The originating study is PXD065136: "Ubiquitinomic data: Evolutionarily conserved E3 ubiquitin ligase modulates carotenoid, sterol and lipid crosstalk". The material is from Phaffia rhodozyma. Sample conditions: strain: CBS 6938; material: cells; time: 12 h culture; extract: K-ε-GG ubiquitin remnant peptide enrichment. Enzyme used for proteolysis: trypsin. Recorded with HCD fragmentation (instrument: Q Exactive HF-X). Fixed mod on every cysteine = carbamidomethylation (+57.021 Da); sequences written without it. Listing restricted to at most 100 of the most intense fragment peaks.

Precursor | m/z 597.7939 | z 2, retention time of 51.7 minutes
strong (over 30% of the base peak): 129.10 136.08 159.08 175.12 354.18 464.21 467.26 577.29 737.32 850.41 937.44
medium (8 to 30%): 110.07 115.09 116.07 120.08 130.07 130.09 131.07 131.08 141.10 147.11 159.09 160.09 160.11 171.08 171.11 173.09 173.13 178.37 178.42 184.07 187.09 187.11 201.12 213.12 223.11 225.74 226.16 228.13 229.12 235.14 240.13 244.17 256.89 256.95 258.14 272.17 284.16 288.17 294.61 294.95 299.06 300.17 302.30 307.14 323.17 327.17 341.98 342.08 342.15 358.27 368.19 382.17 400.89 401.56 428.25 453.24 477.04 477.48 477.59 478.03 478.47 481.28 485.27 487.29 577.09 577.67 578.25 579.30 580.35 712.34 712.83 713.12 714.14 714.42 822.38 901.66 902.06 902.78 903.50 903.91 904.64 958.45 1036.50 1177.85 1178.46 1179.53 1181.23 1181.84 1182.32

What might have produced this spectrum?
SAVSLCLSSDR
Chance of being right: 0.99

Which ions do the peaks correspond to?
| m/z | ion |
|---|---|
| 175.12 | y1 |
| 464.21 | y4 |
| 577.29 | y5 |
| 737.32 | y6 |
| 850.41 | y7 |
| 937.44 | y8 |
| 1036.50 | y9 |
| 159.08 | b2 |
| 258.14 | b3 |
| 240.13 | b3-H2O |
| 327.17 | b4-H2O |
| 131.08 | a2 |

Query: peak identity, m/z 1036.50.
m/z 1036.50 corresponds to y9, i.e. the last 9 residues (VSLCLSSDR), charge 1+.

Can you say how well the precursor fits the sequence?
Calculation gives m/z 597.7928, hence an error of +1.8 ppm.

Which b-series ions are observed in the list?
b2 and b3.